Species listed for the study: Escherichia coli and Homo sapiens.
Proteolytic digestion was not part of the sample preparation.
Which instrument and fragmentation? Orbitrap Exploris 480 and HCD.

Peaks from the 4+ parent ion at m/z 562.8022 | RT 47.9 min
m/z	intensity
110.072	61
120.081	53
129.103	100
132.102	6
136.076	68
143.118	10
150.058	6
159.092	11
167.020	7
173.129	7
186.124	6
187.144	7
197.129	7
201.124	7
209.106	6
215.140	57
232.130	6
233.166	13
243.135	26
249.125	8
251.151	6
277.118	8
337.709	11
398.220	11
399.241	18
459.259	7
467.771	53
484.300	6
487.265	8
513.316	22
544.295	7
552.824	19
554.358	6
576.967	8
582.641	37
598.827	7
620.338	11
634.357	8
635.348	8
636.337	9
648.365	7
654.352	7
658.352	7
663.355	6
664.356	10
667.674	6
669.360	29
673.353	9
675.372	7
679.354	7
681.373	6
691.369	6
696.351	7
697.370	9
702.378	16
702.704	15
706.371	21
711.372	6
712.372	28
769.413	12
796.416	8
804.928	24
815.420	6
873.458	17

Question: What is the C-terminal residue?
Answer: V (valine).

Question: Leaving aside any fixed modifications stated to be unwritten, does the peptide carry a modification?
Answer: No, there is none to report.

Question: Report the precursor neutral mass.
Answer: 2247.180 Da, calculated as (m/z − 1.00728) × 4.

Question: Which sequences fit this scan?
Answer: LEFLHANQVIHRDIKSDNV (0.99)

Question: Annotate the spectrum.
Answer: imm H (110.072), imm F (120.081), a2 (215.140), y2 (232.130), b2 (243.135), int. FLH (398.220), int. RDIK (513.316), y15+++ (582.641), y10++ (598.827), y16+++ (620.338), y11++ (648.365), y6-NH3 (658.352), y17+++ (669.360), y6 (675.372), y18+++ (712.372), y13++ (769.413), y14-NH3++ (796.416), y14++ (804.928), y15++ (873.458)

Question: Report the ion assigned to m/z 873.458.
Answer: Ion y15++ is the peak at m/z 873.458: the last 15 residues (HANQVIHRDIKSDNV), charge 2+.